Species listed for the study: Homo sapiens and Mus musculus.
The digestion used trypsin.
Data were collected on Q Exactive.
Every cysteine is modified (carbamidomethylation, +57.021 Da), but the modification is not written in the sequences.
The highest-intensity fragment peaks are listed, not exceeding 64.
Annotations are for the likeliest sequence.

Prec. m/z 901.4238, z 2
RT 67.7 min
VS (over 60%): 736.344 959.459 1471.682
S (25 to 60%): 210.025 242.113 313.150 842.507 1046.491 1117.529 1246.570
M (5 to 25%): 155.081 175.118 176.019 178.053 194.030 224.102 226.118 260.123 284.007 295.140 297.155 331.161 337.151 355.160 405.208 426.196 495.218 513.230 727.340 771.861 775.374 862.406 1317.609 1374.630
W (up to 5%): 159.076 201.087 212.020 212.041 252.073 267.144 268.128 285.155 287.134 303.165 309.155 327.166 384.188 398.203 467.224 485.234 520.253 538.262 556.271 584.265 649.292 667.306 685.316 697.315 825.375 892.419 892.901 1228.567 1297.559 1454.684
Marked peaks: 155.081: internal PG, 159.076: b2, 175.118: y1, 201.087: internal AE, 226.118: internal APG, 242.113: b3-H2O, 260.123: b3, 287.134: y2-NH3, 297.155: internal APGA, 303.165: a4, 313.150: b4-H2O, 327.166: internal TAPG, 331.161: b4, 355.160: internal PGAE, 405.208: y3, 426.196: internal PGAEA, 467.224: b6-H2O, 485.234: b6, 513.230: internal PGAEAS, 538.262: b7-H2O, 556.271: b7, 667.306: b8-H2O, 685.316: b8, 727.340: y14-H2O^2, 736.344: y14^2, 771.861: y15^2, 775.374: y6, 825.375: b10-H2O, 862.406: y7, 892.419: precursor-H2O^2, 892.901: precursor-NH3^2, 959.459: y8, 1046.491: y9, 1117.529: y10, 1228.567: y11-H2O, 1246.570: y11, 1317.609: y12, 1374.630: y13, 1471.682: y14
Ranked matches:
1. ASTAPGAEASPSPCITER	near certain
PTMs: only the fixed ones | Monoisotopic mass: 1800.8312 Da | Mass error: +1.0 ppm | Backbone bonds with an ion: 13 of 17 | Neutral mass: 1800.833 Da | Residues the ladder does not order: A1-S2, P13-I15, T16-E17